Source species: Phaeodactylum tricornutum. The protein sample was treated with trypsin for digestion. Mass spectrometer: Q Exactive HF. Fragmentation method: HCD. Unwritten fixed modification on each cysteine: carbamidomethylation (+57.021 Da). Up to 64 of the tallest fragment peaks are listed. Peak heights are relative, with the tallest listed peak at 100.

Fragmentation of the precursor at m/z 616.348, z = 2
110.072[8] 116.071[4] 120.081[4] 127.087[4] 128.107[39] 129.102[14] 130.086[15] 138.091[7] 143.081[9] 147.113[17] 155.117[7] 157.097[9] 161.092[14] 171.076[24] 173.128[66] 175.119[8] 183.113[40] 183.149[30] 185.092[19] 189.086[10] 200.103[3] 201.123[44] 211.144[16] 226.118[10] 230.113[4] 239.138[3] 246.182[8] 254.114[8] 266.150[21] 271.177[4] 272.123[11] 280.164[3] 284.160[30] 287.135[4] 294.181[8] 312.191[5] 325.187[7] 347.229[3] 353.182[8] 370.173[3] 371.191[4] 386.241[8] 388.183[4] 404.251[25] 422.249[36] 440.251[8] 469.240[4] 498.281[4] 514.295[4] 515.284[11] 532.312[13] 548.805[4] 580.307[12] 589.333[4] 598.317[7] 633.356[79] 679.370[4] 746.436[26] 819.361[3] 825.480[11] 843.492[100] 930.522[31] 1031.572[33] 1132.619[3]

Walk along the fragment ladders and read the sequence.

The precursor m/z of 616.348 at charge 2+ translates to a neutral mass of 1230.681 Da.

From a start of water plus a proton (19.018), the y ions read from the C-terminal end:
y1 147.113: +128.095 = K
y2 246.182: +99.069 = V
y3 347.229: +101.047 = T
y4 404.251: +57.022 = G
y5 532.312: +128.061 = Q
y6 633.356: +101.044 = T
y7 746.436: +113.080 = L/I
y8 843.492: +97.056 = P
y9 930.522: +87.030 = S
y10 1031.572: +101.050 = T
y11 1132.619: +101.047 = T
The last y ion falls 99.07 short of MH+, which corresponds to V

Matched peptide: VTTSPITQGTVK. Calculated mass: 1230.682 Da. The steps do not tell L from I, so the letters chosen there are not shown by the ladders.

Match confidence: 99%
Peak assignments: 147.11 -> y1 | 246.18 -> y2 | 347.23 -> y3 | 404.25 -> y4 | 532.31 -> y5 | 633.36 -> y6 | 746.44 -> y7 | 843.49 -> y8 | 422.25 -> y8++ | 930.52 -> y9 | 1031.57 -> y10 | 1132.62 -> y11 | 201.12 -> b2 | 129.10 -> y1-H2O | 130.09 -> y1-NH3 | 386.24 -> y4-H2O | 514.30 -> y5-H2O | 515.28 -> y5-NH3 | 825.48 -> y8-H2O | 183.11 -> b2-H2O | 284.16 -> b3-H2O | 371.19 -> b4-H2O | 173.13 -> a2 | 157.10 -> int SP-CO | 161.09 -> int TS-CO | 171.08 -> int TS-H2O | 183.15 -> int PI-CO | 185.09 -> int SP | 189.09 -> int TS | 211.14 -> int PI | 230.11 -> int TQ | 287.14 -> int TQG | 294.18 -> int PIT-H2O | 312.19 -> int PIT | 388.18 -> int TQGT | 440.25 -> int PITQ | 598.32 -> int PITQGT